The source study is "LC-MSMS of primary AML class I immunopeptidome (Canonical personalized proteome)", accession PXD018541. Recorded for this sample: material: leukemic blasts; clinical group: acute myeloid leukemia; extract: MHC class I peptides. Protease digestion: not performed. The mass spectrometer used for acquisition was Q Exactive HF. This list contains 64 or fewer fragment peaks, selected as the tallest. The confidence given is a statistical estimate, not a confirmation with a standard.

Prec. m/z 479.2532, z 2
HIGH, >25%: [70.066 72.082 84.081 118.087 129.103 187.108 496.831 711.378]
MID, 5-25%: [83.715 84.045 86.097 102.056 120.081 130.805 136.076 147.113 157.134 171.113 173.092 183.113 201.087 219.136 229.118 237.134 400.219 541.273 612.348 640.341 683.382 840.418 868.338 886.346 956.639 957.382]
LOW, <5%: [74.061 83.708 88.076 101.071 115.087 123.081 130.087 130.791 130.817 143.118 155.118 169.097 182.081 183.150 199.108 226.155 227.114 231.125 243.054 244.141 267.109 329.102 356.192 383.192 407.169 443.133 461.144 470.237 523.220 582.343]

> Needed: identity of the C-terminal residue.
Valine (V)

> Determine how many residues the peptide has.
9 residues long.

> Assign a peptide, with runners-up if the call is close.
SRPEAVAEV, probability 0.99

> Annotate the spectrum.
immonium P (70.066), immonium V (72.082), immonium E-H2O (84.045), immonium E (102.056), y1 (118.087), b2-NH3 (227.114), y2-H2O (229.118), b2 (244.141), b7++ (356.192), b4 (470.237), b5 (541.273), a6 (612.348), b6 (640.341), a7 (683.382), b7 (711.378), b8 (840.418)

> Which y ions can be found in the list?
y1.

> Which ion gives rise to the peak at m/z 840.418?
For m/z 840.418, the assignment is b8: the first 8 residues (SRPEAVAE), charge 1+.